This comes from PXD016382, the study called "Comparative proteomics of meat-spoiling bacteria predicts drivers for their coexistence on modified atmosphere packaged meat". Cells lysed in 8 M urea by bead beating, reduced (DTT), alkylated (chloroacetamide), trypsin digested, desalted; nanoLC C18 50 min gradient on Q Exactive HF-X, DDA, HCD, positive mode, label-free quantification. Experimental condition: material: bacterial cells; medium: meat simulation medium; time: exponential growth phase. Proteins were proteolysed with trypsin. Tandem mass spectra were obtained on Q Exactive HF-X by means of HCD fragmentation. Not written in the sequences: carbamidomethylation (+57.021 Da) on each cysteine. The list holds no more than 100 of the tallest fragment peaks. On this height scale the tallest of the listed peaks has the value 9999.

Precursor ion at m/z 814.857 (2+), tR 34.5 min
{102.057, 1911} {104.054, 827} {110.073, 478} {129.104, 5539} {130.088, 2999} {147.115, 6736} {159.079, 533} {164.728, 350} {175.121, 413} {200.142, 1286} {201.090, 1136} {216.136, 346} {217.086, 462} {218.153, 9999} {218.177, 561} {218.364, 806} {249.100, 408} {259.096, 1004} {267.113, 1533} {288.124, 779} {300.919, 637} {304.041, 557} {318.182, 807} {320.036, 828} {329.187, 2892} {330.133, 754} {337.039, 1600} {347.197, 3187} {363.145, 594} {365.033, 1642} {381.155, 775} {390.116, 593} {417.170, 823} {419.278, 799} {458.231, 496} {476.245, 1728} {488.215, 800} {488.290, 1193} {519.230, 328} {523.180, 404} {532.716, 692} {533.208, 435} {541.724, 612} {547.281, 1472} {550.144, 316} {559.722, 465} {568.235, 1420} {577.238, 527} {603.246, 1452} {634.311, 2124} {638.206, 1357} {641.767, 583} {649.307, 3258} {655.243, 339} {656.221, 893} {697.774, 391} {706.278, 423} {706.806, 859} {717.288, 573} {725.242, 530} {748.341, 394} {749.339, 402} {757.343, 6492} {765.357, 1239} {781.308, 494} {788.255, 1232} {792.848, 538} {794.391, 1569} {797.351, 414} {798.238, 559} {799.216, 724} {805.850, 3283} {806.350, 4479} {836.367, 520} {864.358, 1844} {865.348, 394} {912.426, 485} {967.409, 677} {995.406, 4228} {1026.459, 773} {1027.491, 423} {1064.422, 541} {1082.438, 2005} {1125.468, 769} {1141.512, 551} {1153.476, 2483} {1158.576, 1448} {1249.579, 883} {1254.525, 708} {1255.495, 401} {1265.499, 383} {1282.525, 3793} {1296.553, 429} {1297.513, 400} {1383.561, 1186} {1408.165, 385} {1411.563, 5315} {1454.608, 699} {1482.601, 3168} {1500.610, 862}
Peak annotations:
- 147.115: y1 +K
- 218.153: y2 +A
- 347.197: y3 +E
- 476.245: y4 +E
- 547.281: y5 +A
- 634.311: y6 +S
- 765.357: y7 +M
- 912.426: y8 +F
- 1026.459: y9 +N
- 1141.512: y10 +D
- 649.307: y11^2 +R
- 757.343: y13^2 +TD
- 217.086: b2 +DT
- 488.215: b4 +DR
- 603.246: b5 +D
- 717.288: b6 +N
- 864.358: b7 +F
- 995.406: b8 +M
- 1082.438: b9 +S
- 541.724: b9^2
- 1153.476: b10 +A
- 577.238: b10^2
- 1282.525: b11 +E
- 641.767: b11^2
- 1411.563: b12 +E
- 706.278: b12^2
- 1482.601: b13 +A
- 129.104: y1-H2O
- 130.088: y1-NH3
- 200.142: y2-H2O
- 329.187: y3-H2O
- 458.231: y4-H2O
- 748.341: y13-H2O^2
- 1064.422: b9-H2O
- 532.716: b9-H2O^2
- 533.208: b9-NH3^2
- 568.235: b10-H2O^2
- 1265.499: b11-NH3
- 697.774: b12-NH3^2
- 836.367: a7
- 967.409: a8
- 1254.525: a11
- 1383.561: a12
- 1454.608: a13
- 805.850: precursor-H2O^2
- 806.350: precursor-NH3^2
- 159.079: internal SA
- 201.090: internal AE
- 259.096: internal EE
- 288.124: internal SAE
- 330.133: internal AEE
- 417.170: internal SAEE
- 102.057: imm E
- 104.054: imm M
ID: DTDRDNFMSAEEAK - 99%
Mods: none; Monoisotopic mass: 1627.6784 Da; Share of listed intensity explained: 76%; Backbone bonds with an ion: 13 of 13; Organism: Carnobacterium divergens; Measured neutral mass: 1627.699 Da